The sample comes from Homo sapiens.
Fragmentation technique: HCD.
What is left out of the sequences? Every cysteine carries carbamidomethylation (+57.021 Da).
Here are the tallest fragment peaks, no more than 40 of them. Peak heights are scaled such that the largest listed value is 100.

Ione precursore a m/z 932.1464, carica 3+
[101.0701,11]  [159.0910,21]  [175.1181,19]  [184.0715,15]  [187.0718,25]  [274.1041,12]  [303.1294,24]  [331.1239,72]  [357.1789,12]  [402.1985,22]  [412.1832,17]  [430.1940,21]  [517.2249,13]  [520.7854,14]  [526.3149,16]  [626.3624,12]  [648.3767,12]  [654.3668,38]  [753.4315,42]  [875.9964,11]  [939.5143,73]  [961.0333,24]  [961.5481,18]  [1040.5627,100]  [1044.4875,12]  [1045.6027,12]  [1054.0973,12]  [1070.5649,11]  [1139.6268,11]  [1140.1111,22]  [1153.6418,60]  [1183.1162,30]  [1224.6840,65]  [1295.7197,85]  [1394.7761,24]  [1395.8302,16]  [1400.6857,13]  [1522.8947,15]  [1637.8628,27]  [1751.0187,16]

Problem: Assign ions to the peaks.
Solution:
* 175.1181 = y1
* 526.3149 = y4
* 654.3668 = y5
* 753.4315 = y6
* 939.5143 = y7
* 1040.5627 = y8
* 520.7854 = y8(2+)
* 1153.6418 = y9
* 1224.6840 = y10
* 1295.7197 = y11
* 648.3767 = y11(2+)
* 1394.7761 = y12
* 1637.8628 = y14
* 875.9964 = y15(2+)
* 961.0333 = y17(2+)
* 1139.6268 = y20(2+)
* 1183.1162 = y21(2+)
* 331.1239 = b4
* 430.1940 = b5
* 517.2249 = b6
* 1044.4875 = b11
* 184.0715 = b3-18
* 412.1832 = b5-18
* 303.1294 = a4
* 402.1985 = a5
* 187.0718 = internal GE
* 274.1041 = internal SGE
* 357.1789 = internal LDQ
* 101.0701 = immonium Q
* 159.0910 = immonium W

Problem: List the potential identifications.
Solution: GSGEVSGNWGLLDQVAALTWVQTHIR - very strong

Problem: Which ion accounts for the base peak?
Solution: Peak m/z 1040.5627 -> y8: the last 8 residues (TWVQTHIR), charge 1+.